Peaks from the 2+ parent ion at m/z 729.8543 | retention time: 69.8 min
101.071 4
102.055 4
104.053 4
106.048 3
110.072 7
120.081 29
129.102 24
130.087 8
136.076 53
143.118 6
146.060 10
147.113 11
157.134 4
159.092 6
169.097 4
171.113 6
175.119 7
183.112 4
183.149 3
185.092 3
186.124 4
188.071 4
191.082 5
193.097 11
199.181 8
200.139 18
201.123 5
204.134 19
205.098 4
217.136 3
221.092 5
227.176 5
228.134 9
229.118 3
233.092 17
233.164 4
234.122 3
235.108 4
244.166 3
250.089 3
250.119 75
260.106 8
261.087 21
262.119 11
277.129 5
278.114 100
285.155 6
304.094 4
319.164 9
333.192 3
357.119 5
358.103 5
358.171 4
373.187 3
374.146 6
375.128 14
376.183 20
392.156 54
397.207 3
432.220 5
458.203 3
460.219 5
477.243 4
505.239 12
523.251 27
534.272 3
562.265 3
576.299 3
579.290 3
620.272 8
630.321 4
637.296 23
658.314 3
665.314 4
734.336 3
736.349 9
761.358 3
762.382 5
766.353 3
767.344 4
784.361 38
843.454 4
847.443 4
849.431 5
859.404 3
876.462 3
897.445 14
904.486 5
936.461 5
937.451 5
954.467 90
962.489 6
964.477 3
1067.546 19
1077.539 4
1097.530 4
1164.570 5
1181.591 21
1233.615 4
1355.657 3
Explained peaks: 278.114 is b(2) | 954.467 is y(9) | 250.119 is a(2) | 392.156 is b(3) | 136.076 is Y immonium | 784.361 is y(7) | 120.081 is F immonium | 523.251 is y(5) | 129.102 is y(1)-H2O | 637.296 is y(6) | 1181.591 is y(11) | 261.087 is b(2)-NH3 | 376.183 is y(4) | 1067.546 is y(10) | 204.134 is y(2) | 200.139 is internal-NI-CO | 375.128 is b(3)-NH3 | 897.445 is y(8) | 505.239 is b(4) | 147.113 is y(1) | 262.119 is internal-FN | 228.134 is internal-NI | 319.164 is y(3) | 620.272 is y(6)-NH3 | 260.106 is b(2)-H2O | 130.087 is y(1)-NH3 | 143.118 is internal-IG-CO | 374.146 is b(3)-H2O | 171.113 is internal-IG | 285.155 is internal-NIG | 1164.570 is y(11)-NH3 | 937.451 is y(9)-NH3 | 936.461 is b(8) | 477.243 is a(4) | 767.344 is y(7)-NH3 | 186.124 is y(2)-H2O | 358.171 is y(4)-H2O | 205.098 is internal-FG | 234.122 is internal-FN-CO | 658.314 is b(6)-NH3 | 534.272 is y(10)(2+) | 562.265 is b(5) | 766.353 is y(7)-H2O
Match: NYNIGLFNFGDGK (very strong)
Formula: C67H95N17O20
Calculated mass: 1457.6939 Da
Precursor mass error: +0.1 ppm
Share of listed intensity explained: 75%
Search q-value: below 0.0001
Order taken from the database: N1-Y2

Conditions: Sample: Maribacter sp. MAR_2009_72. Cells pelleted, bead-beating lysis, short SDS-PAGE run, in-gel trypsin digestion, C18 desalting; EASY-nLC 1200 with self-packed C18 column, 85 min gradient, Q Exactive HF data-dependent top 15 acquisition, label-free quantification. Sample conditions: strain: MAR_2009_72 (DSM 29384); material: cells; medium: HaHa_100V with 0.3 g/L casamino acids; treatment: galactose; dose: 2 g/L; time: harvest at OD600 0.25. Proteolysis was carried out with trypsin. Setup: Q Exactive HF, HCD.